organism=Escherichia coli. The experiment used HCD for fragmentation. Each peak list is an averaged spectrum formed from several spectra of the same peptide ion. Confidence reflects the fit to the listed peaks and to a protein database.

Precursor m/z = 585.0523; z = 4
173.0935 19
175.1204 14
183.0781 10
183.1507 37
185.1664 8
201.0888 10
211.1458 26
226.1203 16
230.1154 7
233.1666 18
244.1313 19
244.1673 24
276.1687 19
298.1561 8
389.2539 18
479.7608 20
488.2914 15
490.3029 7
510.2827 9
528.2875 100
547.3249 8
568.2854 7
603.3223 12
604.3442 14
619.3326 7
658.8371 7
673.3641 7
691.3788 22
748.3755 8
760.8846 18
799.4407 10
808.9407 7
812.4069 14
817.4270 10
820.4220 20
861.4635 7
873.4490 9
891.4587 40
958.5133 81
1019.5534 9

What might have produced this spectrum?
EAFIDKIWEWKAESGGTITR - very high, 99%

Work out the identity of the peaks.
175.1204 = y1 +R, 276.1687 = y2 +T, 389.2539 = y3 +I, 490.3029 = y4 +T, 547.3249 = y5 +G, 604.3442 = y6 +G, 691.3788 = y7 +S, 820.4220 = y8 +E, 891.4587 = y9 +A, 1019.5534 = y10 +K, 510.2827 = y10++, 603.3223 = y11++ +W, 760.8846 = y13++ +WE, 201.0888 = b2 +EA, 673.3641 = y7-H2O, 873.4490 = y9-H2O, 658.8371 = y12-H2O++, 183.0781 = b2-H2O, 799.4407 = b7-H2O, 173.0935 = a2, 244.1313 = int DK

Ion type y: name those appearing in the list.
y1, y2, y3, y4, y5, y6, y7, y8, y9, y10, y11 and y13.

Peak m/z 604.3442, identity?
What appears at m/z 604.3442 is y6, namely the last 6 residues (GGTITR), charge 1+.

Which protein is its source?
Valine--tRNA ligase (valS, P07118), residues 108 to 127.